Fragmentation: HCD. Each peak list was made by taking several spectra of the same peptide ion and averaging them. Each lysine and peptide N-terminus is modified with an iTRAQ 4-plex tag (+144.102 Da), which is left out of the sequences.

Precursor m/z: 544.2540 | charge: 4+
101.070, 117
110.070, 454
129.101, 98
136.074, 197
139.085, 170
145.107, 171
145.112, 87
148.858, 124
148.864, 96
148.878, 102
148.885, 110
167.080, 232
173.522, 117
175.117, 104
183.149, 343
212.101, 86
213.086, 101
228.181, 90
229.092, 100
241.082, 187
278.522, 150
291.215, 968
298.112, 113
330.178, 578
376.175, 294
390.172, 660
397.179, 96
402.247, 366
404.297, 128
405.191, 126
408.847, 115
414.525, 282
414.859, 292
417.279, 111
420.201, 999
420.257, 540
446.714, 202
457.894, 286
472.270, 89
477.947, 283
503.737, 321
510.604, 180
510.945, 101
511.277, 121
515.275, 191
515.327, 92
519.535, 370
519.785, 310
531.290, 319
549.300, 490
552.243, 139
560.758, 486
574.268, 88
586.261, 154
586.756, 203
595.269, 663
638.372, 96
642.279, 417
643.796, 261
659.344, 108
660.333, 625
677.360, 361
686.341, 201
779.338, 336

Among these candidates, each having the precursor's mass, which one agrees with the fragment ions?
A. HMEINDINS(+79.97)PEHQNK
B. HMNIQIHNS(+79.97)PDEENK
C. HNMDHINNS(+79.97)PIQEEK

HNMDHINNS(+79.97)PIQEEK, choice C. A count of matched b and y ions gives 1 for A, 1 for B and 10 for C.

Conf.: 0.99
Annotated peaks: 101.070 [imm(Q)] | 110.070 [imm(H)] | 145.107 [whole tag] | 229.092 [internal NN] | 291.215 [y1] | 330.178 [y4-H2O++] | 390.172 [b5++] | 402.247 [y2-H2O] | 420.257 [y2] | 446.714 [b6++] | 503.737 [b7++] | 531.290 [y3-H2O] | 549.300 [y3] | 552.243 [b8-NH3++] | 560.758 [b8++] | 595.269 [b9-H3PO4++] | 642.279 [b4] | 643.796 [b10-H3PO4++] | 659.344 [y4-H2O] | 660.333 [y4-NH3] | 677.360 [y4] | 779.338 [b5]